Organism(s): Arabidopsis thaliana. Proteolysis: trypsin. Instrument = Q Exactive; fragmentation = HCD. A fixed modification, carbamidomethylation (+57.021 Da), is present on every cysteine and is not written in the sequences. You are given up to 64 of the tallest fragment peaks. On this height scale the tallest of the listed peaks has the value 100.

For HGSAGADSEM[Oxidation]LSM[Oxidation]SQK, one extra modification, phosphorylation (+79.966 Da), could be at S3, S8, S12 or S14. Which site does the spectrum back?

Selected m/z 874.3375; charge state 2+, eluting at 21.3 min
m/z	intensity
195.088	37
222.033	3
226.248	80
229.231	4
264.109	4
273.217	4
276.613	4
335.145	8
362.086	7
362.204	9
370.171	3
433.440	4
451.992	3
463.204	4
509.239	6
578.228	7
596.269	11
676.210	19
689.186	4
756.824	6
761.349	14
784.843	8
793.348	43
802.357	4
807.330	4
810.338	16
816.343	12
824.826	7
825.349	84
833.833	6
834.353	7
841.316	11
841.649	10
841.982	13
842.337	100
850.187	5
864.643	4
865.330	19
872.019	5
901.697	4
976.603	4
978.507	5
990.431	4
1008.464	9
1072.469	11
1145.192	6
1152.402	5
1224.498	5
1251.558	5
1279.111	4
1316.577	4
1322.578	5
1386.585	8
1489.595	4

Modified at S3: HGS[Phospho]AGADSEM[Oxidation]LSM[Oxidation]SQK. The site that agrees with b7 at 676.210, y9 at 1072.469 and y13 at 1386.585 is S3 and not S8. y5 at 596.269, b7 at 676.210 and y9 at 1072.469 can be matched with the modification on S3, but not with it on S12. Fits S3, not S14: y5 at 596.269, b7 at 676.210 and y9 at 1072.469.

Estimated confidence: confident, 99%
Fragment assignments:
m/z 195.09: b2
m/z 264.11: b3-H3PO4
m/z 335.15: b4-H3PO4
m/z 362.09: b3
m/z 362.20: y3
m/z 463.20: b6-H3PO4
m/z 509.24: y4
m/z 578.23: b7-H3PO4
m/z 596.27: y5
m/z 676.21: b7
m/z 756.82: y15-H3PO4++
m/z 825.35: precursor-H3PO4++
m/z 842.34: precursor-CH4SO++
m/z 865.33: precursor-H2O++
m/z 1008.46: y9-CH4SO
m/z 1072.47: y9
m/z 1152.40: b11
m/z 1251.56: y12-CH4SO
m/z 1386.59: y13
m/z 1489.60: y14-CH4SO